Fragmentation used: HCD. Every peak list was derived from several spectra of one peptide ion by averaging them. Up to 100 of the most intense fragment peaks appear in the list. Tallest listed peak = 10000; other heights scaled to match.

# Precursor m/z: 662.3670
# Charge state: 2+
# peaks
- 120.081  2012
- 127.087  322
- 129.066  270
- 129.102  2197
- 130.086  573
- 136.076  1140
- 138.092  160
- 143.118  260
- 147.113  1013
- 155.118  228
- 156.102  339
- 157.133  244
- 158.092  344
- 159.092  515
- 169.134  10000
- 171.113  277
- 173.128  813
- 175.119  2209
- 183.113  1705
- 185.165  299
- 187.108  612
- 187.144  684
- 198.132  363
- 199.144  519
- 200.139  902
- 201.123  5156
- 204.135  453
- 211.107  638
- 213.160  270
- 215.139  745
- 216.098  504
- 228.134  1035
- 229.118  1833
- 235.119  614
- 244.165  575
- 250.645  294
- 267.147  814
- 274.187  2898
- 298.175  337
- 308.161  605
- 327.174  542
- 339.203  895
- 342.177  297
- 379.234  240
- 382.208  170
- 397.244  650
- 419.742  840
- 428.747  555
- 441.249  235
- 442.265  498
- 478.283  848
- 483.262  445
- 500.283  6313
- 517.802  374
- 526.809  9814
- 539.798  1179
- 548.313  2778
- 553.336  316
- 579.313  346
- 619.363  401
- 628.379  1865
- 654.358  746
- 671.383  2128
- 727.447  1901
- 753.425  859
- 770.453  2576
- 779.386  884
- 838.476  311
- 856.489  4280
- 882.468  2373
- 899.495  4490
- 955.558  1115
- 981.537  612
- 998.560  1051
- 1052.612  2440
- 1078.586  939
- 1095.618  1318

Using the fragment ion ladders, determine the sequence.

At charge 2+, a precursor m/z of 662.3670 gives a neutral mass of 1322.719 Da.

y ions read from the C-terminal end; the starting point is water plus a proton (19.018):
y1 175.119: +156.101 = R
y2 274.187: +99.068 = V
y4 500.283: +226.096 = tentatively E + P, order unknown
y5 671.383: +171.100 = K(+43.01)
y6 770.453: +99.070 = V
y7 899.495: +129.042 = E
y8 998.560: +99.065 = V
y9 1095.618: +97.058 = P
Step from the final y ion to the whole peptide (MH+): 228.11 = tentatively D + L/I, or E + V, or M + P, order unknown

Combined: <gap 228.11>PVEVK[Carbamyl]<gap 226.096>VR. These steps give only the mass of each gap.

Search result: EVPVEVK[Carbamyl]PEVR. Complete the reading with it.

Gap 228.11 -> EV (228.111)
Gap 226.096 -> PE (226.095)
The whole peptide comes to 1322.719 Da, against 1322.719 measured.

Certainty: 98%
Ions assigned: y1-NH3 158.092 | y1 175.119 | a2 201.123 | b2-H2O 211.107 | b2 229.118 | y2 274.187 | a3 298.175 | b3-H2O 308.161 | y7-H2O^2 441.249 | y4 500.283 | y9-NH3^2 539.798 | y9^2 548.313 | y5-NH3 654.358 | y5 671.383 | y6-NH3 753.425 | y6 770.453 | y7-NH3 882.468 | y7 899.495 | y8-NH3 981.537 | y8 998.560 | y9-NH3 1078.586 | y9 1095.618